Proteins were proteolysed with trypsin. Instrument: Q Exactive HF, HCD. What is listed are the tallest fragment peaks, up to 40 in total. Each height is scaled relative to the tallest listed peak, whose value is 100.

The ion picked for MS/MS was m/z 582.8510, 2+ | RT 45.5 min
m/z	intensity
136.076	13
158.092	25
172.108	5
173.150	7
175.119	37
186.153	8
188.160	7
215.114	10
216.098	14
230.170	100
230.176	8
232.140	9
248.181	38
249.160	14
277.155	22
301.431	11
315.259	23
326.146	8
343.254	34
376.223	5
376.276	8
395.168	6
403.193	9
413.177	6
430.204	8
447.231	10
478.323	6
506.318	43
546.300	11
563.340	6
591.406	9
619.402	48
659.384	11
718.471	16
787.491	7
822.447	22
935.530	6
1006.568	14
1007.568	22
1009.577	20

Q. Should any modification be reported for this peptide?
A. Yes. Reportable: a TMT 6/10/11-plex tag on the N-terminus.

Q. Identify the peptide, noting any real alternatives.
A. {"[TMT6plex]-LYLVSQGR": 0.99}

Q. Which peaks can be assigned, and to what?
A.
intact tag: 230.170
b3: 619.402
b2: 506.318
y1: 175.119
b1: 343.254
y1-NH3: 158.092
a1: 315.259
int(YL): 277.155
y7: 822.447
b4: 718.471
int(SQ): 216.098
int(YL-CO): 249.160
imm(Y): 136.076
y5: 546.300
y6: 659.384
y4: 447.231
y2-NH3: 215.114
y2: 232.140
a3: 591.406
y4-NH3: 430.204
b5-H2O: 787.491
a2: 478.323
int(YLV): 376.223

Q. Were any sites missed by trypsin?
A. Zero missed sites.

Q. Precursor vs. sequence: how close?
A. That is an error of +0.8 ppm, since the calculated m/z is 582.8506.

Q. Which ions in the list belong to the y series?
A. y1, y2, y4, y5, y6 and y7.